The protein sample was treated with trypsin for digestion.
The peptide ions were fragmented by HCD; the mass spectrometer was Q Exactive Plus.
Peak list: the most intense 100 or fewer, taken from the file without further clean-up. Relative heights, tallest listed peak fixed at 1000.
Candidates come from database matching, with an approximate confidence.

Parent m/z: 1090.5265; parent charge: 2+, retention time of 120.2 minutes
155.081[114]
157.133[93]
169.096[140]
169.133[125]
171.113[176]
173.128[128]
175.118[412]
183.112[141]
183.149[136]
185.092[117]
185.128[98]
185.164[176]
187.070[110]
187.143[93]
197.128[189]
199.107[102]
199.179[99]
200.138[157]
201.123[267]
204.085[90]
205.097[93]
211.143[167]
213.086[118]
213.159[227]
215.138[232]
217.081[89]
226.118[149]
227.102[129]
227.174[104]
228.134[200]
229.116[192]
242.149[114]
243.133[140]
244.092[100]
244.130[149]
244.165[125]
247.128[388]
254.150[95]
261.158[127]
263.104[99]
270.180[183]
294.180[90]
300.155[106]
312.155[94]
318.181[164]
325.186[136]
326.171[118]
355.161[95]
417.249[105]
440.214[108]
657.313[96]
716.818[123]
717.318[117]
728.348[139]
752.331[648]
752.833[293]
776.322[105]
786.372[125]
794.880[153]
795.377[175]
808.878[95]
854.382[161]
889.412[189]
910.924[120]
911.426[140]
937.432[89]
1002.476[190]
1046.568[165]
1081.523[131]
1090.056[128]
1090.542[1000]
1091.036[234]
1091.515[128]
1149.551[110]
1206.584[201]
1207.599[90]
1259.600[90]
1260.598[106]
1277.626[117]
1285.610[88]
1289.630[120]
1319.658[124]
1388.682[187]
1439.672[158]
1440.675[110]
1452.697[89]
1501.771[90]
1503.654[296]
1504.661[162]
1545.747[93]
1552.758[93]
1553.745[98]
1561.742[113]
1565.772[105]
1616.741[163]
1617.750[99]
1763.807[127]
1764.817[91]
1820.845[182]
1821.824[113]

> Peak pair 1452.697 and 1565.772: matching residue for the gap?
The two peaks differ by 113.075; this matches leucine or isoleucine (L/I), residue mass 113.084.

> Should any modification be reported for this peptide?
Yes; oxidation on M9.

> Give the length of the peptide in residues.
The peptide is 19 residues long.

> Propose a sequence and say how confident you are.
1) ADGEELLVM[Oxidation]REEDIFGIVE (99%)

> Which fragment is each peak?
752.331 is b13²⁺, 247.128 is y2, 1503.654 is b13, 752.833 is b13²⁺ iso1, 1206.584 is y10, 229.116 is y2-H2O, 270.180 is internal GIV, 1820.845 is b16, 318.181 is internal IFG, 1616.741 is b14, 1504.661 is b13 iso1, 911.426 is b16²⁺ iso1, 728.348 is b7, 1081.523 is parent-H2O²⁺, 1763.807 is b15, 910.924 is b16²⁺, 1289.630 is y11-CH4SO, 187.070 is b2, 1260.598 is b11 iso1, 417.249 is internal FGIV, 1565.772 is y13, 244.092 is b3, 1617.750 is b14 iso1, 808.878 is b14²⁺, 1764.817 is b15 iso1, 1259.600 is b11, 1452.697 is y12

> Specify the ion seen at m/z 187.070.
Ion b2 is the peak at m/z 187.070: the first 2 residues (AD), charge 1+.

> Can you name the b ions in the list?
b2, b3, b7, b11, b13, b14, b15 and b16.

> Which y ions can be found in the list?
y2, y10, y12 and y13.